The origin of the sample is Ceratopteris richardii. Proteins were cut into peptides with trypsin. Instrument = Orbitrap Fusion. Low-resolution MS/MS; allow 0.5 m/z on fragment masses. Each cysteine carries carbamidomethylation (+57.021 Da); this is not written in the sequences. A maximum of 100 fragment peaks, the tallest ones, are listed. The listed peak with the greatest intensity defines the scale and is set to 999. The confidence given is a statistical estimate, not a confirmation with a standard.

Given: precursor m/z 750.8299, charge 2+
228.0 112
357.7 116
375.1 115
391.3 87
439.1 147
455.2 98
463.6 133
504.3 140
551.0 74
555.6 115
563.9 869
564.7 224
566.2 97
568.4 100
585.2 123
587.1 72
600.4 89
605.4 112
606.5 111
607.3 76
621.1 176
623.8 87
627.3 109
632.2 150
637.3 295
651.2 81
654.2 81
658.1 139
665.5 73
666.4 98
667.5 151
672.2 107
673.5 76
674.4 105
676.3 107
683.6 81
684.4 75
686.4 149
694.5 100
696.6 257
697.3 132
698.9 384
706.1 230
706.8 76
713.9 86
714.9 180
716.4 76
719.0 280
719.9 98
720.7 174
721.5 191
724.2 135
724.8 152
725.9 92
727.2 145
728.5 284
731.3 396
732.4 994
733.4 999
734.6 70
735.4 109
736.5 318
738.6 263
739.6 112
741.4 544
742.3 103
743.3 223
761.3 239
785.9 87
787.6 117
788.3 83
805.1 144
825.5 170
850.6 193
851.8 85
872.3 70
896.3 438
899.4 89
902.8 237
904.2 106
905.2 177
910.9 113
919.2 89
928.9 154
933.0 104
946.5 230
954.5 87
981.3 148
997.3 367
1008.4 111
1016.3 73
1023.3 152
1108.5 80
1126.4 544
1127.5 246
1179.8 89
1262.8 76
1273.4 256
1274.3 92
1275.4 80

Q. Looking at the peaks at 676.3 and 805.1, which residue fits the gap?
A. Gap: 128.8 | Match: glutamate (E) | Residue mass: 129.0

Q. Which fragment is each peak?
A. y9(2+) = 563.9; precursor-H2O(2+) = 741.4; y9 = 1126.4; y7 = 896.3; y8 = 997.3; y10(2+) = 637.3; y10 = 1273.4; y9 M+1 = 1127.5; y3 = 439.1; b7 = 805.1; b3 = 375.1; b2 = 228.0; b6 = 676.3; y10 M+1 = 1274.3; y4-NH3 = 551.0; b5-H2O = 587.1

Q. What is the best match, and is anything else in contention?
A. NLM(ox)ETAEQEYEK (secure)

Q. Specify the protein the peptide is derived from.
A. Uncharacterized protein (KP509_34G041900, A0A8T2QKR7), residues 419 to 430.

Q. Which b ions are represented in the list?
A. b2, b3, b6 and b7.